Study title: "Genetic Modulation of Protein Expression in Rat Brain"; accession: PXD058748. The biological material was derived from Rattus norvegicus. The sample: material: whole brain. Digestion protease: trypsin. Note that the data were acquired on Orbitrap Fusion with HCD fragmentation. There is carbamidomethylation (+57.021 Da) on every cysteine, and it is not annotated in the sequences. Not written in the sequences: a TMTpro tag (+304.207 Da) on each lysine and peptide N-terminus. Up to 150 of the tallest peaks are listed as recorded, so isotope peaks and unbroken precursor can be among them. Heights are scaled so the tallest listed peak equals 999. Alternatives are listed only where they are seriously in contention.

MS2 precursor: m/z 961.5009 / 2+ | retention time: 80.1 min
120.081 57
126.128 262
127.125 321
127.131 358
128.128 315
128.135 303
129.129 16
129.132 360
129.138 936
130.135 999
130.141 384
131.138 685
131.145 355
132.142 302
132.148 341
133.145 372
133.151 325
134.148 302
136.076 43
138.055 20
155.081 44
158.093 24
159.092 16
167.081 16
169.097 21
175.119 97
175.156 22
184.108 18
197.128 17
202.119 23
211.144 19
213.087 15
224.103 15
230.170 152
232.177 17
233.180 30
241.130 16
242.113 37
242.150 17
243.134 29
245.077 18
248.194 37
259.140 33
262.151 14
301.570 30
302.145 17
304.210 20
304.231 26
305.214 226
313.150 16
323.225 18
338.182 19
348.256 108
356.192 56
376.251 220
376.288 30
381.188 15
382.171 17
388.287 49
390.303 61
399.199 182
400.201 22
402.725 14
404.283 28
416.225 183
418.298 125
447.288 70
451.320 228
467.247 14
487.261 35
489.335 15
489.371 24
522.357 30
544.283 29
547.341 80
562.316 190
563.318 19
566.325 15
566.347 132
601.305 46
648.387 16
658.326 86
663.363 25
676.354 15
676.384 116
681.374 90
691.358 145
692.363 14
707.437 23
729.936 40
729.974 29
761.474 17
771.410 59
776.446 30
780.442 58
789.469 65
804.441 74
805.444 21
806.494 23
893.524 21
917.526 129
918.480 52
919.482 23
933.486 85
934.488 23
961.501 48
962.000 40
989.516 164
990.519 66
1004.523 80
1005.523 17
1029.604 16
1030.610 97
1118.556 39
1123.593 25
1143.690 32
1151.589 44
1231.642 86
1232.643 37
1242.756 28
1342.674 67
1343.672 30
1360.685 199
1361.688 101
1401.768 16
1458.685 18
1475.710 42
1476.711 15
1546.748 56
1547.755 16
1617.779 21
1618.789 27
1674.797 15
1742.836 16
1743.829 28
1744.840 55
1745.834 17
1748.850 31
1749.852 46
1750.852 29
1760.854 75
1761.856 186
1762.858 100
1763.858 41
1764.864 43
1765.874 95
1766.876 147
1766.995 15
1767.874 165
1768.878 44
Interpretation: AADELEAFLGGGAPGSR
Estimated confidence: 99%
PTMs: only the fixed ones
Chemical formula: C77[13C]7H133N21[15N]2O28
Calculated monoisotopic mass: 1920.9866 Da
Precursor error: +0.3 ppm
Share of listed intensity explained: 75%
Explained peaks:
m/z 120.081: imm. F
m/z 126.128: reporter
m/z 127.125: reporter
m/z 127.131: reporter
m/z 128.128: reporter
m/z 128.135: reporter
m/z 129.129: reporter
m/z 129.132: reporter
m/z 129.138: reporter
m/z 130.135: reporter
m/z 130.141: reporter
m/z 131.138: reporter
m/z 131.145: reporter
m/z 132.142: reporter
m/z 132.148: reporter
m/z 133.145: reporter
m/z 133.151: reporter
m/z 134.148: reporter
m/z 155.081: internal PG
m/z 158.093: y1-NH3
m/z 169.097: internal AP
m/z 175.119: y1
m/z 224.103: internal PGS-H2O
m/z 242.113: internal PGS
m/z 243.134: internal EL
m/z 245.077: internal DE
m/z 262.151: y2
m/z 302.145: y3-NH3
m/z 305.214: intact tag
m/z 313.150: internal APGS
m/z 348.256: a1
m/z 376.251: b1
m/z 399.199: y4-NH3
m/z 400.201: y4-NH3+i
m/z 416.225: y4
m/z 447.288: b2
m/z 487.261: y5
m/z 544.283: y6
m/z 562.316: b3
m/z 563.318: b3+i
m/z 601.305: y7
m/z 658.326: y8
m/z 663.363: a4
m/z 691.358: b4
m/z 692.363: b4+i
m/z 771.410: y9
m/z 776.446: a5
m/z 804.441: b5
m/z 805.444: b5+i
m/z 918.480: y10
m/z 919.482: y10+i
m/z 933.486: b6
m/z 934.488: b6+i
m/z 961.501: precursor^2
m/z 962.000: precursor^2+i
m/z 989.516: y11
m/z 990.519: y11+i
m/z 1004.523: b7
m/z 1005.523: b7+i
m/z 1118.556: y12
m/z 1123.593: a8
m/z 1151.589: b8
m/z 1231.642: y13
m/z 1232.643: y13+i
m/z 1342.674: y14-H2O
m/z 1343.672: y14-H2O+i
m/z 1360.685: y14
m/z 1361.688: y14+i
m/z 1458.685: y15-NH3
m/z 1475.710: y15
m/z 1476.711: y15+i
m/z 1546.748: y16
m/z 1547.755: y16+i